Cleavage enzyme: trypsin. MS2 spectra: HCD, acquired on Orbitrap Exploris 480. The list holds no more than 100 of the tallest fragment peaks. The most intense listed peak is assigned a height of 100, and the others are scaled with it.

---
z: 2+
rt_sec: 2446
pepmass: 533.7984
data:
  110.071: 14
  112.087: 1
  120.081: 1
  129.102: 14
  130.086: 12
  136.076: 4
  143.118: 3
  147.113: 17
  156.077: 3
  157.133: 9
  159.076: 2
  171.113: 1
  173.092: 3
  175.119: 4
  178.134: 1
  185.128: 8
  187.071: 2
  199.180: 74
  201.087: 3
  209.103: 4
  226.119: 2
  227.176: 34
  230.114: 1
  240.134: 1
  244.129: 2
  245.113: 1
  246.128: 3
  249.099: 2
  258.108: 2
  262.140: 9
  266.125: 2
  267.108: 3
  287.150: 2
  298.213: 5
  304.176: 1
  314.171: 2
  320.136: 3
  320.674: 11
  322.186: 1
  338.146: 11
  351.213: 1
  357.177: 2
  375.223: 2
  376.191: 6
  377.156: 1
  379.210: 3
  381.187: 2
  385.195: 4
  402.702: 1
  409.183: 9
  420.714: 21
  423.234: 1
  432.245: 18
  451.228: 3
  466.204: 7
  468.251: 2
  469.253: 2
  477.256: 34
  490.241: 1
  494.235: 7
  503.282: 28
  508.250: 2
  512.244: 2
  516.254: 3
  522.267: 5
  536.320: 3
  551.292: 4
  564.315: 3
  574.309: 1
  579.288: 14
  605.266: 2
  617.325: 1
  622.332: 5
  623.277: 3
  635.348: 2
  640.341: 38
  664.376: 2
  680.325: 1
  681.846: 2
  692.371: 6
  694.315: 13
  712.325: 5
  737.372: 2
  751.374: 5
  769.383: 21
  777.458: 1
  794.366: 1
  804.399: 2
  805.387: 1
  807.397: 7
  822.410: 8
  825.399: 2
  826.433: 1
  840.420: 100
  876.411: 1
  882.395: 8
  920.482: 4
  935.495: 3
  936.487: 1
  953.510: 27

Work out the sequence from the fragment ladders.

At charge 2+, a precursor m/z of 533.7984 gives a neutral mass of 1065.582 Da.

y series, reading in from the C-terminus, initial value water plus a proton (19.018):
y1 147.113: +128.095 = K
y2 262.140: +115.027 = D
y3 375.223: +113.083 = L/I
y4 432.245: +57.022 = G
y5 503.282: +71.037 = A
y6 640.341: +137.059 = H
y7 769.383: +129.042 = E
y8 840.420: +71.037 = A
y9 953.510: +113.090 = L/I
Step from the last y ion to MH+: 113.08 = L/I

Start at 1.007 (a proton) and follow the b series from the N-terminus:
b2 227.176: +226.169 = a gap consistent with L/I + L/I
b3 298.213: +71.037 = A
b5 564.315: +266.102 = possibly E + H (order not shown)
b6 635.348: +71.033 = A
b7 692.371: +57.023 = G
b9 920.482: +228.111 = possibly D + L/I, or E + V, or M + P (order not shown)
What remains between the final b ion and the whole peptide (MH+, less water)? 128.10 = K

The match is ILAEHAGLDK (calculated mass 1065.582 Da). The masses do not tell L from I, so that choice is not read from the ladders.

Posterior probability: 0.99
Fragment annotation: 147.113 (y1), 262.140 (y2), 375.223 (y3), 432.245 (y4), 503.282 (y5), 640.341 (y6), 320.674 (y6^2), 769.383 (y7), 385.195 (y7^2), 840.420 (y8), 420.714 (y8^2), 953.510 (y9), 477.256 (y9^2), 227.176 (b2), 298.213 (b3), 564.315 (b5), 635.348 (b6), 692.371 (b7), 920.482 (b9), 129.102 (y1-H2O), 130.086 (y1-NH3), 244.129 (y2-H2O), 245.113 (y2-NH3), 622.332 (y6-H2O), 751.374 (y7-H2O), 376.191 (y7-H2O^2), 822.410 (y8-H2O), 935.495 (y9-H2O), 468.251 (y9-H2O^2), 199.180 (a2), 536.320 (a5), 664.376 (a7), 143.118 (internal-GL-CO), 157.133 (internal-LA-CO), 171.113 (internal-GL), 173.092 (internal-AE-CO), 185.128 (internal-LA), 201.087 (internal-AE), 209.103 (internal-HA), 249.099 (internal-EH-H2O), 266.125 (internal-HAG), 267.108 (internal-EH), 314.171 (internal-LAE), 320.136 (internal-AEH-H2O), 338.146 (internal-AEH), 357.177 (internal-AGLD), 379.210 (internal-HAGL), 409.183 (internal-AEHA), 451.228 (internal-LAEH), 110.071 (imm. H)